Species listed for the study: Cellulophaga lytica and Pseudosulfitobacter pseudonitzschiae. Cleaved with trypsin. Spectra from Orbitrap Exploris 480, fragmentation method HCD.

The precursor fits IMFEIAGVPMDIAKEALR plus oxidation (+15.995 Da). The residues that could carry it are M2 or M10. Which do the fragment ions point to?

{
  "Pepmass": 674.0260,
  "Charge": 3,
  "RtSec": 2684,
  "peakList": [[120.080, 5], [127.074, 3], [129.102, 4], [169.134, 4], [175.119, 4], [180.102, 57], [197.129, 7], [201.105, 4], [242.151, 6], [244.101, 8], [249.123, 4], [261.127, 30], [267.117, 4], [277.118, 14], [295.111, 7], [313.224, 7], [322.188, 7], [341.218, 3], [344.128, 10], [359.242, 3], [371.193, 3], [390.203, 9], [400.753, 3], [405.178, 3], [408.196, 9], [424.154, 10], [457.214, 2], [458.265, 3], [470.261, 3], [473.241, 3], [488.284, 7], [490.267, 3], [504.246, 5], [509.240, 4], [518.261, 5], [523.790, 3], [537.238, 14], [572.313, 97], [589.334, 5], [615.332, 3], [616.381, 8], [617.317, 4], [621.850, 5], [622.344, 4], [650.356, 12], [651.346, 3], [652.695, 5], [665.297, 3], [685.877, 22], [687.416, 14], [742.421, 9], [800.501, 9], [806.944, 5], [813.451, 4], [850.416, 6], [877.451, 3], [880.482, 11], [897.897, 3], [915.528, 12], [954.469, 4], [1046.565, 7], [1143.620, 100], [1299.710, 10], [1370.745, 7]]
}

The residue carrying it is M2: IM[Oxidation]FEIAGVPMDIAKEALR. The ion evidence from b2 at 261.127, y10^2 at 572.313 and y10 at 1143.620 matches a modified M2 and not a modification on M10.

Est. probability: 99%
Identified fragments: 1143.620 = y10; 572.313 = y10^2; 261.127 = b2; 685.877 = y13^2; 687.416 = y6; 277.118 = internal FE; 537.238 = b4; 650.356 = y12^2; 915.528 = y8; 880.482 = y16^2; 1299.710 = y12; 344.128 = internal PMD; 424.154 = internal M[Oxidation]FE; 742.421 = y14^2; 390.203 = internal FEI; 800.501 = y7; 408.196 = b3; 616.381 = y5; 1370.745 = y13; 295.111 = internal M[Oxidation]F; 1046.565 = y9; 197.129 = b2-CH4SO; 313.224 = internal IAK; 488.284 = y4; 242.151 = internal IAG; 806.944 = y15^2; 120.080 = immonium F; 621.850 = y11^2; 652.695 = precursor-CH4SO^3; 267.117 = internal M[Oxidation]F-CO; 249.123 = internal FE-CO; 175.119 = y1; 813.451 = b8-CH4SO; 523.790 = y9^2; 341.218 = internal IAGV; 877.451 = b8; 371.193 = internal EIAG; 458.265 = y8^2; 473.241 = b4-CH4SO; 359.242 = y3; 400.753 = y7^2; 457.214 = internal PMDI